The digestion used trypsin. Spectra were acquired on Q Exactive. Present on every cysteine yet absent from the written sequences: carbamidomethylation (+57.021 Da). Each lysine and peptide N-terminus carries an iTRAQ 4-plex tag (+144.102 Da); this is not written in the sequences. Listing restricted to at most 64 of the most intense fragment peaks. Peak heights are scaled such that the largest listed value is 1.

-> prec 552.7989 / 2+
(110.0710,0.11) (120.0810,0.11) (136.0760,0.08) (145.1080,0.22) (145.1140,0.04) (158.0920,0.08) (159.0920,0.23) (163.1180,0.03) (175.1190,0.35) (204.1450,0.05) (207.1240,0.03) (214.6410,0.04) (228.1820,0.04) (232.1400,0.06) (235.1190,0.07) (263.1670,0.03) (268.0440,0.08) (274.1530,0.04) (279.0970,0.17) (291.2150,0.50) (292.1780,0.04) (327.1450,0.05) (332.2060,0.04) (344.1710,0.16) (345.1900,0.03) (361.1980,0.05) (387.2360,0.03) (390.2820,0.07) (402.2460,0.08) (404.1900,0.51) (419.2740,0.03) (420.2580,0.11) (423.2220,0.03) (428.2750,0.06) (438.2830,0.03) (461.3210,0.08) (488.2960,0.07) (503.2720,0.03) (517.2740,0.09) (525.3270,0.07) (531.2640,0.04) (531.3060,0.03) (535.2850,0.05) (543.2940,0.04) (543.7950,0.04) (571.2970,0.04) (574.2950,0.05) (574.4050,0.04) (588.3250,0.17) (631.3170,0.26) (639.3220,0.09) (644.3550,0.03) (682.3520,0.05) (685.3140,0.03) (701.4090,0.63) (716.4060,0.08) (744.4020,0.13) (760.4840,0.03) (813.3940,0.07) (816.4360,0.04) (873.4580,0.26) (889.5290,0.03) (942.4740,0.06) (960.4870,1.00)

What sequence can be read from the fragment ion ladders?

Precursor: m/z 552.7989; charge: 2+; neutral mass: 1103.583 Da.

y-ion ladder, read starting at the C-terminus, from H2O plus a proton (19.018):
y1 175.1190: +156.1012 = R
y2 361.1980: +186.0790 = W
y4 531.3060: +170.1080 = tentatively A + V, or G + L/I, order unknown
y5 588.3250: +57.0190 = G
y6 701.4090: +113.0840 = L/I
y7 816.4360: +115.0270 = D
y8 873.4580: +57.0220 = G
End of the y ladder to MH+: 231.13 = S with the terminal +144.10

b ions: N-terminus first, starting mass one proton (1.007):
b1 232.1400: +231.1327 = S with the terminal +144.10
b3 404.1900: +172.0500 = tentatively D + G, order unknown
b4 517.2740: +113.0840 = L/I
b5 574.2950: +57.0210 = G
b6 631.3170: +57.0220 = G
b7 744.4020: +113.0850 = L/I
Final b -> MH+ less water: 342.18 = tentatively R + W, order unknown

Spectrum assigned to SGDIGGLWR (calc. 1103.585 Da). The mass differences alone cannot distinguish L from I.

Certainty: 0.99
Ion assignments: whole tag at 145.1080 | y1-NH3+ at 158.0920 | imm(W) at 159.0920 | y1+ at 175.1190 | a1+ at 204.1450 | b1+ at 232.1400 | y2-NH3+ at 344.1710 | y2+ at 361.1980 | b3+ at 404.1900 | b4+ at 517.2740 | y4+ at 531.3060 | p-H2O++ at 543.7950 | y5-NH3+ at 571.2970 | b5+ at 574.2950 | y5+ at 588.3250 | b6+ at 631.3170 | y6+ at 701.4090 | a7+ at 716.4060 | b7+ at 744.4020 | y7+ at 816.4360 | y8+ at 873.4580